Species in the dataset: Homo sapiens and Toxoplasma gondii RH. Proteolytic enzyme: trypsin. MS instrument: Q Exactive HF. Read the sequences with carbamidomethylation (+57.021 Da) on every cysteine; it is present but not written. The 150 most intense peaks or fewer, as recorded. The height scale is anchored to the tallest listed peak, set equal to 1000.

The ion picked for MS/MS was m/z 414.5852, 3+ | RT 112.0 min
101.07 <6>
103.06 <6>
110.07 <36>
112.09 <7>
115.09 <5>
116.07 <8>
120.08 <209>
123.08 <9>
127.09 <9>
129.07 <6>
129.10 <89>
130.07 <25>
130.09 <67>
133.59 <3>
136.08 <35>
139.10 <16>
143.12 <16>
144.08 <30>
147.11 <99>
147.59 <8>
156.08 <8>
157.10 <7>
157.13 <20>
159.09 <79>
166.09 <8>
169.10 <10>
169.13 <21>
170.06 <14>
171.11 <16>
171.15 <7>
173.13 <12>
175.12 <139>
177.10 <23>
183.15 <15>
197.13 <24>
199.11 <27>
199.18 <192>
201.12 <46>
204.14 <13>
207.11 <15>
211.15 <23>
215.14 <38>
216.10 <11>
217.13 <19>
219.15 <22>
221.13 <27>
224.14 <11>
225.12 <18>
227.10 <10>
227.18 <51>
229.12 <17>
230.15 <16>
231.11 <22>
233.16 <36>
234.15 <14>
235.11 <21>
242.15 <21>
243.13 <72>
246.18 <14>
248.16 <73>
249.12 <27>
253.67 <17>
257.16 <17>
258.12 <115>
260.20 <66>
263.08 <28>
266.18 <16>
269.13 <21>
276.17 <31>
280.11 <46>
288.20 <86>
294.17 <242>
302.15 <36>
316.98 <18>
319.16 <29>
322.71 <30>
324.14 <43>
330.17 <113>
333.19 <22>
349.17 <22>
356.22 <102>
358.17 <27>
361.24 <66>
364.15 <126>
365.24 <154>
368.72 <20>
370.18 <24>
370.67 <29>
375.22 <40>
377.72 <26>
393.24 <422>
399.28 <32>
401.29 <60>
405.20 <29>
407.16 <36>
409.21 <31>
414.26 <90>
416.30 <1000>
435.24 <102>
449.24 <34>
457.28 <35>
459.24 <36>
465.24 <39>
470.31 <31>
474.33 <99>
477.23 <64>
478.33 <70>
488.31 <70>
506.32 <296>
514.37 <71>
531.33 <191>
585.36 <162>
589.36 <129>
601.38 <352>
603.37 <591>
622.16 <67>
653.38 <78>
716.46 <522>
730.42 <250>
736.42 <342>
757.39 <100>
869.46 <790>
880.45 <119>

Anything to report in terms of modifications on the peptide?
Nope.

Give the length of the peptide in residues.
It has 10 residues.

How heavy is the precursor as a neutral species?
1240.734 Da, which is the difference m/z − 1.00728 multiplied by 3.

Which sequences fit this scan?
RHVLFTDLIK 99%

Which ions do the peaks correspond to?
| m/z | ion |
|---|---|
| 147.11 | y1 |
| 260.20 | y2 |
| 488.31 | y4 |
| 589.36 | y5 |
| 736.42 | y6 |
| 368.72 | y6++ |
| 294.17 | b2 |
| 147.59 | b2++ |
| 393.24 | b3 |
| 506.32 | b4 |
| 253.67 | b4++ |
| 653.38 | b5 |
| 377.72 | b6++ |
| 869.46 | b7 |
| 435.24 | b7++ |
| 129.10 | y1-H2O |
| 130.09 | y1-NH3 |
| 470.31 | y4-H2O |
| 375.22 | b3-H2O |
| 266.18 | a2 |
| 365.24 | a3 |
| 478.33 | a4 |
| 330.17 | int TDL |
| 364.15 | int FTD |
| 477.23 | int LFTD |
| 110.07 | imm. H |
| 112.09 | imm. R-NH3 |
| 120.08 | imm. F |